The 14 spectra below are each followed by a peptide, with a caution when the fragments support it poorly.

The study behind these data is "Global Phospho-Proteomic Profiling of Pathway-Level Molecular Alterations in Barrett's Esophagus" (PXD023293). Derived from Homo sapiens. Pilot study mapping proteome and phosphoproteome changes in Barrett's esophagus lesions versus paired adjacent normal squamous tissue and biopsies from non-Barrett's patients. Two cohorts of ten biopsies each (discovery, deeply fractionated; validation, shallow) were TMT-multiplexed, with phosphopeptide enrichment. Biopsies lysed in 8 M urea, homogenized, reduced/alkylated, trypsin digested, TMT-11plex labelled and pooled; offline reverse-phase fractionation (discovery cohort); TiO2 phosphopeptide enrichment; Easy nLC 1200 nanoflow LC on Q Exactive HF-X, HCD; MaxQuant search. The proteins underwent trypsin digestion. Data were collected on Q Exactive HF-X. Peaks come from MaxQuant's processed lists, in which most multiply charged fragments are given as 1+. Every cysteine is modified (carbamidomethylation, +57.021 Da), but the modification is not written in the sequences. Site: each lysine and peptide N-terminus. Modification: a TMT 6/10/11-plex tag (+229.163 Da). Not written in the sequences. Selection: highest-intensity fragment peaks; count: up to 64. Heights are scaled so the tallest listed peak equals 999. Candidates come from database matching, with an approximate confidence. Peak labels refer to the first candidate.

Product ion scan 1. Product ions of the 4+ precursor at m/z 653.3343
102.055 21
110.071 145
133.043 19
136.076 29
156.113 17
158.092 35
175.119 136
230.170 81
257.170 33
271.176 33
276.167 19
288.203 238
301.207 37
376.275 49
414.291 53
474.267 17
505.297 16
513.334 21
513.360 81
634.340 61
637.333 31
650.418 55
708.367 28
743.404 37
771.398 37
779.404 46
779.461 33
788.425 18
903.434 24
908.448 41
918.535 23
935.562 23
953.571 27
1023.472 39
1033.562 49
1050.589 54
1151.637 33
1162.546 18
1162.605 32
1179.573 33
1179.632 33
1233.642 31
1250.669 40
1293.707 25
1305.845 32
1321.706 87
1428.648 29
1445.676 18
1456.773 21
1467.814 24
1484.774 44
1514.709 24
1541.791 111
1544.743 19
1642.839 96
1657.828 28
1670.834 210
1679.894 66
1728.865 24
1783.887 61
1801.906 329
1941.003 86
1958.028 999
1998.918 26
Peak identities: [(110.07, "imm H"), (230.17, "intact tag"), (1679.89, "y12+"), (634.34, "b3+"), (376.28, "y1+"), (743.40, "a4+"), (771.40, "b4+"), (257.17, "y2++"), (1998.92, "b14+"), (1467.81, "y10+"), (102.06, "imm E"), (513.33, "y2+"), (133.04, "imm C(cam)"), (505.30, "b2+")]
Call: FQEHCPDLERQEAEVHK
Probability: 90%
Molecular formula: C107[13C]8H178N30[15N]2O35S
Calculated mass: 2609.3062 Da
Explained intensity: 15%
Backbone bonds with an ion: 8 of 16
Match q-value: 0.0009
Taxon: Homo sapiens
Order not shown by the fragments: F1-Q2, P6-D7, L8-E14

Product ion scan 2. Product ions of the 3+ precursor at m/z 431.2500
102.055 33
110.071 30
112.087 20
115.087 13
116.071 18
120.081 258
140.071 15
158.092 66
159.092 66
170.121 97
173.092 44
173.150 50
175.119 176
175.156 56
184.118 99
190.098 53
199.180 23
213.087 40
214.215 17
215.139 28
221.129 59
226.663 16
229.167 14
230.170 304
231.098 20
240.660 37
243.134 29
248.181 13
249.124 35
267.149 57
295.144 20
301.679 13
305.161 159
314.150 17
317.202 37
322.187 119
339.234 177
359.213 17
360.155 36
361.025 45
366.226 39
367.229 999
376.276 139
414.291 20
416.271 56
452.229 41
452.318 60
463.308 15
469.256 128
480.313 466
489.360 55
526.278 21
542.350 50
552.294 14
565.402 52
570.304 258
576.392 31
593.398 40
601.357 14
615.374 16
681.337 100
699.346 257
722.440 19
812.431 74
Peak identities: [(367.23, "b1+"), (480.31, "b2+"), (230.17, "intact tag"), (120.08, "imm F"), (570.30, "y4+"), (699.35, "y5+"), (339.23, "a1+"), (175.12, "y1+"), (305.16, "y2-NH3+"), (469.26, "y3+"), (322.19, "y2+"), (681.34, "y5-H2O+"), (184.12, "b1++"), (812.43, "y6+"), (158.09, "y1-NH3+"), (452.32, "a2+"), (221.13, "int. TF-CO"), (267.15, "int. FF-CO"), (565.40, "a3+"), (452.23, "y3-NH3+"), (593.40, "b3+"), (213.09, "int. ET-H2O"), (240.66, "b2++"), (249.12, "int. TF"), (102.06, "imm E"), (110.07, "imm H"), (243.13, "int. LE"), (215.14, "int. LE-CO"), (112.09, "imm R-NH3"), (295.14, "int. FF"), (231.10, "int. ET"), (722.44, "b4+"), (552.29, "y4-H2O+")]
Call: HLLETFFR
Probability: 99%
Molecular formula: C59[13C]4H95N14[15N]O14
Calculated mass: 1290.7287 Da
Explained intensity: 79%
Backbone bonds with an ion: 7 of 7
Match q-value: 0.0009
Taxon: Homo sapiens
Order not shown by the fragments: none

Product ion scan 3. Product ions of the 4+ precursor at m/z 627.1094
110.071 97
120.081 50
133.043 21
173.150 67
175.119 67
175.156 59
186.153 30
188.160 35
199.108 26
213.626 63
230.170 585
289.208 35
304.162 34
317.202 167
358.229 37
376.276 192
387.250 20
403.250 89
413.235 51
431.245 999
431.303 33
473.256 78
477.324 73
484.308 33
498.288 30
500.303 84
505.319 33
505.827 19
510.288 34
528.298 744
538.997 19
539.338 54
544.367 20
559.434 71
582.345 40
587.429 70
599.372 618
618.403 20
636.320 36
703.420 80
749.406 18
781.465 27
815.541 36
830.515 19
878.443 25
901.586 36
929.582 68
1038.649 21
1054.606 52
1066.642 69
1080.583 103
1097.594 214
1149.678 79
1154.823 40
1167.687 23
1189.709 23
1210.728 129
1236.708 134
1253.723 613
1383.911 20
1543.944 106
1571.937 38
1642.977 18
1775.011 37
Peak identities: [(230.17, "intact tag"), (376.28, "y1+"), (1543.94, "a7+"), (703.42, "y4+"), (477.32, "y2+"), (559.43, "a1+"), (587.43, "b1+"), (1154.82, "b4+"), (1571.94, "b7+"), (133.04, "imm C(cam)"), (1642.98, "b8+")]
Call: KPLKPCCACPETK
Probability: 90%
Molecular formula: C98[13C]16H193N23[15N]4O28S3
Calculated mass: 2504.4089 Da
Explained intensity: 19%
Backbone bonds with an ion: 7 of 12
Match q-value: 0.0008
Taxon: Homo sapiens
Order not shown by the fragments: P2-K4, P5-C7, P10-E11

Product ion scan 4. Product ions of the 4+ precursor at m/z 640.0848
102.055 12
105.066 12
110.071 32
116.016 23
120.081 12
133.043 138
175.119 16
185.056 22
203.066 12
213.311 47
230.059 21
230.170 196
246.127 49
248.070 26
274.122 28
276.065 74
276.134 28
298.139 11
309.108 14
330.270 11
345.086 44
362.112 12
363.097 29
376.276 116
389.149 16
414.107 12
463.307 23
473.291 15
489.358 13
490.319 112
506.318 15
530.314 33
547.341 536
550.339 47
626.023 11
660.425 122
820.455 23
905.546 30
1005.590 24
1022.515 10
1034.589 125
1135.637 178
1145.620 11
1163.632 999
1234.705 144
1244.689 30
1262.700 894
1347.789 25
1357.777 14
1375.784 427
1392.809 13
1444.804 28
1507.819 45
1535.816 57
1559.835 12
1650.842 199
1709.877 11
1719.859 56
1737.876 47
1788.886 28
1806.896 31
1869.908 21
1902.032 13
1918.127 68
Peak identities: [(1163.63, "b7+"), (1262.70, "b8+"), (547.34, "y3+"), (1375.78, "b9+"), (1650.84, "b11+"), (230.17, "intact tag"), (1135.64, "a7+"), (1234.71, "a8+"), (133.04, "imm C(cam)"), (1034.59, "b6+"), (660.43, "y4+"), (376.28, "y1+"), (490.32, "y2+"), (276.07, "int. CD"), (1535.82, "b10+"), (1719.86, "b12-H2O+"), (246.13, "int. LC-CO"), (1737.88, "b12+"), (1507.82, "a10+"), (345.09, "int. CDS-H2O"), (530.31, "y3-NH3+"), (905.55, "b5+"), (1244.69, "b8-H2O+"), (363.10, "int. CDS"), (274.12, "int. LC"), (248.07, "int. SC"), (1347.79, "a9+"), (820.46, "y5+"), (185.06, "int. DS-H2O"), (230.06, "int. SC-H2O"), (389.15, "int. LCD"), (473.29, "y2-NH3+"), (1357.78, "b9-H2O+"), (203.07, "int. DS"), (102.06, "imm E"), (1709.88, "a12+"), (1145.62, "b7-H2O+"), (1022.52, "y7+")]
Call: SKSGSEEVLCDSCIGNK
Probability: 99%
Molecular formula: C97[13C]12H184N25[15N]3O37S2
Calculated mass: 2556.3132 Da
Explained intensity: 89%
Backbone bonds with an ion: 12 of 16
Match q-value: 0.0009
Taxon: Homo sapiens
Order not shown by the fragments: S1-S5

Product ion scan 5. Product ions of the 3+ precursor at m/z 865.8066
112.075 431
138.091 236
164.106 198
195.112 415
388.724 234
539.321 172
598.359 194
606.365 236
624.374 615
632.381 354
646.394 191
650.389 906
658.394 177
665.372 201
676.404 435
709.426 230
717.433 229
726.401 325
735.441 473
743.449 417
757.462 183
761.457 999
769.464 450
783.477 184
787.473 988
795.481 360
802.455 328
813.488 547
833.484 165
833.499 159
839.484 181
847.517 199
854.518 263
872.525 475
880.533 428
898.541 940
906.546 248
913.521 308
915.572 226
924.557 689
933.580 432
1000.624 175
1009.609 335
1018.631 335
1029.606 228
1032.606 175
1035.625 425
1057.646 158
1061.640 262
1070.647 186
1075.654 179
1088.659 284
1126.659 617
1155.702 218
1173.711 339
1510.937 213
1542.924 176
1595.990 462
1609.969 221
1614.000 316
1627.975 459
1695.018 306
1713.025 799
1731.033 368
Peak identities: [(1126.66, "y10+"), (726.40, "b4+"), (1029.61, "y9+"), (839.48, "b5+"), (833.48, "y7+")]
Call: VFYSITGQGADTPPVGVFIIER
Probability: 60%

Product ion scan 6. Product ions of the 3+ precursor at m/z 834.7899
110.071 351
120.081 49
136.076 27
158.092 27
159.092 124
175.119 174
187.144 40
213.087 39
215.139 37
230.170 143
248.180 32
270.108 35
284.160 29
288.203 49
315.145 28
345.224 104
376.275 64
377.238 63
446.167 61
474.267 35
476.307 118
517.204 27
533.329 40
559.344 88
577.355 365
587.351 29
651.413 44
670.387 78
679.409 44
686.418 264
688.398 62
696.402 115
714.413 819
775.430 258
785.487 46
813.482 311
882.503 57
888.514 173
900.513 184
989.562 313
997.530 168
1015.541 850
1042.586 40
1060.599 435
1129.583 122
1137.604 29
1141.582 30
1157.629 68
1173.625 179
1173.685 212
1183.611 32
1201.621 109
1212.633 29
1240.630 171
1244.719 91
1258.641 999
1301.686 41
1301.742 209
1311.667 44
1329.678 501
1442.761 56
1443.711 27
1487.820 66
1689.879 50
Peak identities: [(1258.64, "b9+"), (1015.54, "b7+"), (714.41, "b4+"), (1329.68, "b10+"), (1060.60, "y10+"), (577.36, "b3+"), (110.07, "imm H"), (989.56, "y9+"), (813.48, "b5+"), (686.42, "a4+"), (775.43, "y7+"), (1173.69, "y11+"), (1301.74, "y13+"), (900.51, "b6+"), (1173.63, "a8+"), (175.12, "y1+"), (888.51, "y8+"), (1240.63, "b9-H2O+"), (997.53, "b7-H2O+"), (230.17, "intact tag"), (159.09, "imm W"), (476.31, "b2+"), (696.40, "b4-H2O+"), (1201.62, "b8+"), (345.22, "y3+"), (1244.72, "y12+"), (559.34, "b3-H2O+"), (670.39, "y6-H2O+"), (1487.82, "y14+"), (377.24, "b1+"), (688.40, "y6+"), (446.17, "int. SDWG"), (882.50, "b6-H2O+"), (1442.76, "b11+"), (1689.88, "y16+"), (120.08, "imm F"), (785.49, "a5+"), (1311.67, "b10-H2O+"), (1301.69, "a10+"), (187.14, "int. TI-CO"), (1042.59, "y10-H2O+"), (215.14, "int. TI"), (474.27, "y4+"), (1183.61, "b8-H2O+"), (587.35, "y5+"), (315.15, "int. WGA"), (158.09, "y1-NH3+")]
Call: FVTHVSDWGALATISTLEAVR
Probability: 99%
Molecular formula: C111[13C]4H181N28[15N]O33
Calculated mass: 2501.3481 Da
Explained intensity: 92%
Backbone bonds with an ion: 19 of 20
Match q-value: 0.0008
Taxon: Homo sapiens
Order not shown by the fragments: A19-V20

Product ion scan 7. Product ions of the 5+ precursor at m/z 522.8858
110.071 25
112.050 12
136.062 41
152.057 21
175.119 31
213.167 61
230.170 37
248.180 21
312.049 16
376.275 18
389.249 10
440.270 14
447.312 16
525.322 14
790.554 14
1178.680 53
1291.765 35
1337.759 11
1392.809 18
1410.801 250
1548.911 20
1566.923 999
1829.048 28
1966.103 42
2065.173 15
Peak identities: [(230.17, "intact tag"), (110.07, "imm H"), (376.28, "y1+"), (790.55, "y3+")]
Call: GQTCVVHYTGMLEDGKK
Probability: 60%

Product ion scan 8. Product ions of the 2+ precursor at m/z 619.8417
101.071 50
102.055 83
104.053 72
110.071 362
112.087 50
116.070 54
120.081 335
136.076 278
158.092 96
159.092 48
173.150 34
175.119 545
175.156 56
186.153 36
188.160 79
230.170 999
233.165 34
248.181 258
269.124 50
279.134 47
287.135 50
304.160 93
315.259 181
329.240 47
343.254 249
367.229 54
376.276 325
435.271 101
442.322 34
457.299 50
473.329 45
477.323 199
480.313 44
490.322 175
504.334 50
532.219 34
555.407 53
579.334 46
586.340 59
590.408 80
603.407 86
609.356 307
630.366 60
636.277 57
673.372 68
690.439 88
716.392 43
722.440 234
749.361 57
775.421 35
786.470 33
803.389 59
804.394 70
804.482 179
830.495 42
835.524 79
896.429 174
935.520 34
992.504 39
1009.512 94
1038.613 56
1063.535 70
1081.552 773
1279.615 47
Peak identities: [(230.17, "intact tag"), (175.12, "y1+"), (120.08, "imm F"), (343.25, "b1+"), (315.26, "a1+"), (804.48, "b5+"), (490.32, "b2+"), (896.43, "y7+"), (158.09, "y1-NH3+"), (304.16, "y2+"), (690.44, "b4+"), (603.41, "b3+"), (102.06, "imm E"), (104.05, "imm M"), (636.28, "y5+"), (749.36, "y6+"), (112.09, "imm R-NH3"), (287.14, "y2-NH3+"), (935.52, "b6+"), (532.22, "y4-NH3+"), (786.47, "b5-H2O+")]
Call: LFLSNMER
Probability: 99%
Molecular formula: C52[13C]4H92N13[15N]O15S
Calculated mass: 1237.6692 Da
Explained intensity: 44%
Backbone bonds with an ion: 7 of 7
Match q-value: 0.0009
Taxon: Homo sapiens
Order not shown by the fragments: none

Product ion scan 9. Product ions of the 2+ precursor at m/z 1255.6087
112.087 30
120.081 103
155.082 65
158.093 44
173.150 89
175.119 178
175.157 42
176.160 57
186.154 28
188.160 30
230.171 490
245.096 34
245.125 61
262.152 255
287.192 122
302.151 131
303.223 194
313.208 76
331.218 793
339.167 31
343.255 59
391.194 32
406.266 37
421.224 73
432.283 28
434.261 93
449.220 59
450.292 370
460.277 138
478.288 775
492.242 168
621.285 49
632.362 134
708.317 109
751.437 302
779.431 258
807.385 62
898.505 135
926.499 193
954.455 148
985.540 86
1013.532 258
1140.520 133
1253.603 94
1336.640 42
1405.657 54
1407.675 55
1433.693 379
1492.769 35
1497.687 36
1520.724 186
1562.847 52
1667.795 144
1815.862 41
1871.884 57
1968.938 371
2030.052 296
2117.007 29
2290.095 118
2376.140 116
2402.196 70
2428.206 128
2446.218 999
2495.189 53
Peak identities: [(331.22, "b1+"), (478.29, "b2+"), (230.17, "intact tag"), (1433.69, "y13-CH4SO+"), (1968.94, "y18-CH4SO+"), (450.29, "a2+"), (751.44, "a5+"), (779.43, "b5+"), (1013.53, "b7+"), (262.15, "y2+"), (303.22, "a1+"), (926.50, "b6+"), (1520.72, "y14-CH4SO+"), (175.12, "y1+"), (492.24, "y4+"), (954.46, "y8+"), (1667.80, "y15-CH4SO+"), (460.28, "b2-H2O+"), (898.51, "a6+"), (632.36, "b4+"), (1140.52, "y10+"), (302.15, "int. FPG"), (708.32, "y6+"), (120.08, "imm F"), (1253.60, "y11+"), (985.54, "a7+"), (155.08, "int. PG"), (807.39, "y7+"), (245.13, "y2-NH3+"), (449.22, "int. FPGF"), (1871.88, "y17-CH4SO+"), (621.29, "y5+"), (158.09, "y1-NH3+"), (1336.64, "y12-CH4SO+"), (1497.69, "y13+"), (1492.77, "b12-CH4SO+"), (245.10, "int. PM[Oxidation]"), (391.19, "y3+"), (112.09, "imm R-NH3")]
Call: TFPGFFSPM[Oxidation]LGEFVSETESR
Probability: 99%
Molecular formula: C112[13C]4H169N24[15N]O35S
Calculated mass: 2509.2038 Da
Explained intensity: 72%
Backbone bonds with an ion: 16 of 19
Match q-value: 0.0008
Taxon: Homo sapiens
Order not shown by the fragments: P3-G4, P8-M9, G11-E12

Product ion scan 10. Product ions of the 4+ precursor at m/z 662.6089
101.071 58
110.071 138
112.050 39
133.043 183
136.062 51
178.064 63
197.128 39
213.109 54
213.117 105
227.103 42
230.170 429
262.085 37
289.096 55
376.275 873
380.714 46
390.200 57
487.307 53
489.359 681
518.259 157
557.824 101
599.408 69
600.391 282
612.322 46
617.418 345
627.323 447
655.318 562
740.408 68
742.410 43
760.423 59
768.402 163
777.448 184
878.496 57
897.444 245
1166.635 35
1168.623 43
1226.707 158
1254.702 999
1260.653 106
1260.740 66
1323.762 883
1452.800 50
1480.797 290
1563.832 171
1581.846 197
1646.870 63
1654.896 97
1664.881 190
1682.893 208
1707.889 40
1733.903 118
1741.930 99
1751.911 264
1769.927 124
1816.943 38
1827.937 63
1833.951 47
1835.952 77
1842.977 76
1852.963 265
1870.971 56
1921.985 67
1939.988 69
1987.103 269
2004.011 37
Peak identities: [(1254.70, "b6+"), (376.28, "y1+"), (489.36, "y2+"), (655.32, "b3+"), (627.32, "a3+"), (230.17, "intact tag"), (617.42, "y3+"), (1480.80, "b8+"), (600.39, "y3-NH3+"), (1852.96, "b12-H2O+"), (1751.91, "b11-H2O+"), (897.44, "b5+"), (1682.89, "b10+"), (1581.85, "b9+"), (1664.88, "b10-H2O+"), (777.45, "y4+"), (133.04, "imm C(cam)"), (1563.83, "b9-H2O+"), (768.40, "b4+"), (1226.71, "a6+"), (518.26, "b2+"), (110.07, "imm H"), (1769.93, "b11+"), (1741.93, "a11+"), (1654.90, "a10+"), (1842.98, "a12+"), (599.41, "y3-H2O+"), (740.41, "a4+"), (760.42, "y4-NH3+"), (101.07, "imm Q"), (878.50, "y5+"), (390.20, "b1+"), (1870.97, "b12+"), (289.10, "int. CQ"), (487.31, "int. EK"), (1452.80, "a8+"), (380.71, "y4-NH3++"), (227.10, "int. PE"), (262.09, "int. TC")]
Call: CQHLEKPETTSTCQLK
Probability: 99%
Molecular formula: C104[13C]12H194N27[15N]3O35S2
Calculated mass: 2646.4078 Da
Explained intensity: 77%
Backbone bonds with an ion: 14 of 15
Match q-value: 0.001
Taxon: Homo sapiens
Order not shown by the fragments: P7-E8

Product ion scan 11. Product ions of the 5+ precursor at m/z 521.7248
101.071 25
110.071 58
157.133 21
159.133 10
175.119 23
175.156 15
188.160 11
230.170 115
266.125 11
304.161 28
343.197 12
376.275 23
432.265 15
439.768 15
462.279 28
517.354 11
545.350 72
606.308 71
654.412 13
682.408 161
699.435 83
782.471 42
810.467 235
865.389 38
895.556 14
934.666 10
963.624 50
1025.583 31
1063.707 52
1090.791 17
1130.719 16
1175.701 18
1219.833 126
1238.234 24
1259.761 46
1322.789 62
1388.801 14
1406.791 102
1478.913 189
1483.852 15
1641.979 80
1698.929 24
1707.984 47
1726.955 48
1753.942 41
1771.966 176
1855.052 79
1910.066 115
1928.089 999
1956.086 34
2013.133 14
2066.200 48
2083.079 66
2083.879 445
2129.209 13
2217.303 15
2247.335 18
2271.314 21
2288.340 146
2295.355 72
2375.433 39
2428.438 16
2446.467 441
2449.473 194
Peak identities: [(230.17, "intact tag"), (1641.98, "b9+"), (963.62, "y4+"), (376.28, "y1+"), (1175.70, "y6+")]
Call: AGEKVEKPDTKEK
Probability: 90%
Molecular formula: C102[13C]20H207N22[15N]5O33
Calculated mass: 2603.5872 Da
Explained intensity: 6%
Backbone bonds with an ion: 3 of 12
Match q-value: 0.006
Taxon: Homo sapiens
Order not shown by the fragments: A1-K7, P8-D9, T10-E12

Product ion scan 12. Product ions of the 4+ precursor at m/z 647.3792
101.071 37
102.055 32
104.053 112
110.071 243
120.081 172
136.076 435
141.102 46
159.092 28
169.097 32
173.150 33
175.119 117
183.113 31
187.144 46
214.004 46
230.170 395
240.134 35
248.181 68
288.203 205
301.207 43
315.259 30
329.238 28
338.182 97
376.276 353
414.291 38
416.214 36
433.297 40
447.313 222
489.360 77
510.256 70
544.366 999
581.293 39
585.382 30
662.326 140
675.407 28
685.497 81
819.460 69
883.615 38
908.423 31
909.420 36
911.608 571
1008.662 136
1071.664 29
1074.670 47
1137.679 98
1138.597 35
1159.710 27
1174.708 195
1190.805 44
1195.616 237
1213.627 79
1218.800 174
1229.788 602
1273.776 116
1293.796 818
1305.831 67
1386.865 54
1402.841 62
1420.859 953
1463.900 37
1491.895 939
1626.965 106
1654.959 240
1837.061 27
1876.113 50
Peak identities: [(544.37, "y3+"), (1420.86, "b9+"), (1491.90, "b10+"), (911.61, "b4+"), (136.08, "imm Y"), (230.17, "intact tag"), (376.28, "y1+"), (1654.96, "b11+"), (447.31, "y2+"), (1218.80, "b7+"), (1008.66, "b5+"), (104.05, "imm M"), (1626.97, "a11+"), (510.26, "int. PPLSD"), (819.46, "y6+"), (1305.83, "b8+"), (1402.84, "b9-H2O+"), (141.10, "int. PA-CO"), (1190.81, "a7+"), (581.29, "int. PPLSDA"), (883.62, "a4+"), (1463.90, "a10+"), (101.07, "imm Q"), (169.10, "int. PA"), (675.41, "y4+"), (329.24, "b1+"), (1837.06, "b13-H2O+")]
Call: VKPQPPLSDAYLSGMPAK
Probability: 99%
Molecular formula: C110[13C]12H199N24[15N]3O31S
Calculated mass: 2585.4860 Da
Explained intensity: 60%
Backbone bonds with an ion: 13 of 17
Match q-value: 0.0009
Taxon: Homo sapiens
Order not shown by the fragments: K2-Q4, P6-L7, S13-G14

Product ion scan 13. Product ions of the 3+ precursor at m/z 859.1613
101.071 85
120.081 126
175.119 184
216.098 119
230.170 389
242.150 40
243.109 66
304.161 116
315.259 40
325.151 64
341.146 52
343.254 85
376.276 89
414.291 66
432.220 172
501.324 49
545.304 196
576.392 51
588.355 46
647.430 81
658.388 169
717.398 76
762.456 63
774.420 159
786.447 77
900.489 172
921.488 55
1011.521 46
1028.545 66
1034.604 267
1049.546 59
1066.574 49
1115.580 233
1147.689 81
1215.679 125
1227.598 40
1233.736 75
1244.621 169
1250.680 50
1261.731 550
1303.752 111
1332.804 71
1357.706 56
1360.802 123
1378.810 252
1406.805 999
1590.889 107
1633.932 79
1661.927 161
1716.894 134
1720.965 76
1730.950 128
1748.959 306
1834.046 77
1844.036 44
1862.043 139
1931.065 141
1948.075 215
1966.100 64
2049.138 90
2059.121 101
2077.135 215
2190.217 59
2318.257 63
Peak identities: [(1261.73, "b7+"), (230.17, "intact tag"), (1034.60, "b5+"), (120.08, "imm F"), (1215.68, "y10+"), (1360.80, "b8+"), (376.28, "y1+"), (101.07, "imm Q"), (1147.69, "b6+"), (647.43, "y4+"), (786.45, "b11++"), (1233.74, "a7+"), (1332.80, "a8+"), (762.46, "y5+"), (576.39, "y3+")]
Call: KQGFDLNVPGGEIDASLK
Probability: 99%
Molecular formula: C107[13C]12H194N25[15N]3O34
Calculated mass: 2574.4626 Da
Explained intensity: 26%
Backbone bonds with an ion: 9 of 17
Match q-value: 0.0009
Taxon: Homo sapiens
Order not shown by the fragments: K1-D5, P9-G11, E12-I13, S16-L17

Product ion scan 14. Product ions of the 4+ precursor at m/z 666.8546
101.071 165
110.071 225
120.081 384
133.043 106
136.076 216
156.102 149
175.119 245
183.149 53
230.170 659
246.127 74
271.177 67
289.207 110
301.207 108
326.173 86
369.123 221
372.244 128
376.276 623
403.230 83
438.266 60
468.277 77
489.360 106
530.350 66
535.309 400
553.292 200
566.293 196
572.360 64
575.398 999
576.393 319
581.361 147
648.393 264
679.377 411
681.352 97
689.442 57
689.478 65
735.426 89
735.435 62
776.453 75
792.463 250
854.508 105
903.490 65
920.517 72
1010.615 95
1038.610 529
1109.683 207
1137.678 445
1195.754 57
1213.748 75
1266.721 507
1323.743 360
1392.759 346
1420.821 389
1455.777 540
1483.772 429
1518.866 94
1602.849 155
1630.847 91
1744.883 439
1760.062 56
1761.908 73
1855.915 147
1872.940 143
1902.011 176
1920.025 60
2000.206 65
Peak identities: [(230.17, "intact tag"), (1455.78, "a9+"), (1038.61, "b5+"), (1266.72, "b7+"), (1137.68, "b6+"), (1744.88, "b11+"), (1483.77, "b9+"), (679.38, "y5+"), (120.08, "imm F"), (1323.74, "b8+"), (792.46, "y6+"), (175.12, "y1+"), (110.07, "imm H"), (136.08, "imm Y"), (1109.68, "a6+"), (553.29, "b3+"), (566.29, "y4+"), (101.07, "imm Q"), (1602.85, "a10+"), (1855.92, "b12-NH3+"), (1872.94, "b12+"), (301.21, "b1+"), (133.04, "imm C(cam)"), (681.35, "b4+"), (1010.62, "a5+"), (1630.85, "b10+"), (403.23, "y3+"), (920.52, "y7+"), (271.18, "y2-NH3+"), (903.49, "y7-NH3+"), (438.27, "b2+")]
Call: AHDQKVEGCFNQLLYDIR
Probability: 99%
Molecular formula: C112[13C]8H188N30[15N]2O34S
Calculated mass: 2663.3896 Da
Explained intensity: 57%
Backbone bonds with an ion: 16 of 17
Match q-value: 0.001
Taxon: Homo sapiens
Order not shown by the fragments: D16-I17